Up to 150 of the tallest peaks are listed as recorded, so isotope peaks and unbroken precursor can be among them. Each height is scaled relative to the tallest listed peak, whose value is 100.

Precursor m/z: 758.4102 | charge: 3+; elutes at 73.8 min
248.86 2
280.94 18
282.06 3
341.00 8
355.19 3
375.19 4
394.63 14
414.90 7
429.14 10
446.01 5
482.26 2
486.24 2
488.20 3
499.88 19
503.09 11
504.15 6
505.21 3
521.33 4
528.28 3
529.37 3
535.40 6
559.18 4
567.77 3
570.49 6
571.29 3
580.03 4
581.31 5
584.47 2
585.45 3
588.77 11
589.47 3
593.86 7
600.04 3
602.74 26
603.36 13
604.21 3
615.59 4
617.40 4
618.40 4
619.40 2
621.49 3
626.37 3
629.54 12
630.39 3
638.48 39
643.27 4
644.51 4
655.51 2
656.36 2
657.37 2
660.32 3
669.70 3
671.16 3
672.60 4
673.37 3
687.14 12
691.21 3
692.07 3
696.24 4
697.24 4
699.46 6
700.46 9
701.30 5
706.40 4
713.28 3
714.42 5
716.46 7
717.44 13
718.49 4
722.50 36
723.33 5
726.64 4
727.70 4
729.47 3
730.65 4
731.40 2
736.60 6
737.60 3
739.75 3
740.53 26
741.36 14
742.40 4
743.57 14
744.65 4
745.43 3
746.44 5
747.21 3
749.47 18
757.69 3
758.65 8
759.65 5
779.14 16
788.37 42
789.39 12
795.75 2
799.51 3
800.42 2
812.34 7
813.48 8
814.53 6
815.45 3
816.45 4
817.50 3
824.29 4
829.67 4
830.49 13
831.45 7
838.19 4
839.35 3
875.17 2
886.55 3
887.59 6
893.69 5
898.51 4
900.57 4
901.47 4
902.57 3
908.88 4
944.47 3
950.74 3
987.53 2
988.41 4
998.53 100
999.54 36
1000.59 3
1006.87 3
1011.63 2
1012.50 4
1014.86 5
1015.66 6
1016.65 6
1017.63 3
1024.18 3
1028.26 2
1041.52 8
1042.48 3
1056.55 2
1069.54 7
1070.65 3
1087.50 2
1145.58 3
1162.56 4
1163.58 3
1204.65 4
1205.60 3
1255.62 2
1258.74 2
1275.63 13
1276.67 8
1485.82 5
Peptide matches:
1. IFINTGALPNYAPIPGLADSTK, probability 99%
Formula: C105H165N25O31 | Mass error: -0.7 ppm | Backbone bonds with an ion: 8 of 21 | Stretches of unproven order: I1-N4, T5-A7, P9-N10, P15-K22
Interpreted peaks: y8 788.37, y8(2+) 394.63, y9 901.47, y10 998.53, y10(2+) 499.88, y11 1069.54, y14(2+) 722.50, y15(2+) 779.14, b4 488.20, b7 717.44, b8 830.49, b10 1041.52, b11 1204.65, b11(2+) 602.74, b12 1275.63, b12(2+) 638.48, b13(2+) 687.14, b14 1485.82, b14(2+) 743.57, b12-18(2+) 629.54, b7 isotope 718.49, y8 isotope 789.39, b8 isotope 831.45, y9 isotope 902.57, y10 isotope 999.54, b10 isotope 1042.48, y11 isotope 1070.65, b11 isotope 1205.60, b12 isotope 1276.67

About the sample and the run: Proteins were subjected to digestion with trypsin. The instrument was LTQ Orbitrap Velos, and the fragmentation method was CID. MS2 resolution: low (0.5 m/z tolerance).